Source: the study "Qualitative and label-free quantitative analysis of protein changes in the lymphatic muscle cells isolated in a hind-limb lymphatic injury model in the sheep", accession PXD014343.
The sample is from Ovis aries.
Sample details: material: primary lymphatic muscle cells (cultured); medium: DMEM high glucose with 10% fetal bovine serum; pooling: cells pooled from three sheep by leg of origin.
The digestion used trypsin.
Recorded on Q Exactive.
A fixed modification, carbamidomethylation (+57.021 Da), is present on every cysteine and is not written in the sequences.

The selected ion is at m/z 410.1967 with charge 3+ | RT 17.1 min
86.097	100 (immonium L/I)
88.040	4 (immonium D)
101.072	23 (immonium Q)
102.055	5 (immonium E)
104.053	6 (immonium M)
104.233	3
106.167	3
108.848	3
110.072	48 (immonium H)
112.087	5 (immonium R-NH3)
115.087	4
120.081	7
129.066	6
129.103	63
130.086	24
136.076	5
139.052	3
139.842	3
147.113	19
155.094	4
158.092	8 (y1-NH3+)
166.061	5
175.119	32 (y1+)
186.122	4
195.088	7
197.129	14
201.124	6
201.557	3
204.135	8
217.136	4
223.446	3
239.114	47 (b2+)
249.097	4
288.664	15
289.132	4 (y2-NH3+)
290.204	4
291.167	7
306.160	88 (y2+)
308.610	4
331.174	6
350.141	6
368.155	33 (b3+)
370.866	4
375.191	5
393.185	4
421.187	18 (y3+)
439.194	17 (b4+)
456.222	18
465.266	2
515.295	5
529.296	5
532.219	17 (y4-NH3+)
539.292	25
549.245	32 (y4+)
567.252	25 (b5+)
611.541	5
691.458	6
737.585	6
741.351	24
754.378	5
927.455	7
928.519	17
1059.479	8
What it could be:
1. THEAQIQDMR	very strong
Calculated monoisotopic mass: 1227.5666 Da
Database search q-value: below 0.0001
Precursor neutral mass: 1227.568 Da
Stretches of unproven order: T1-H2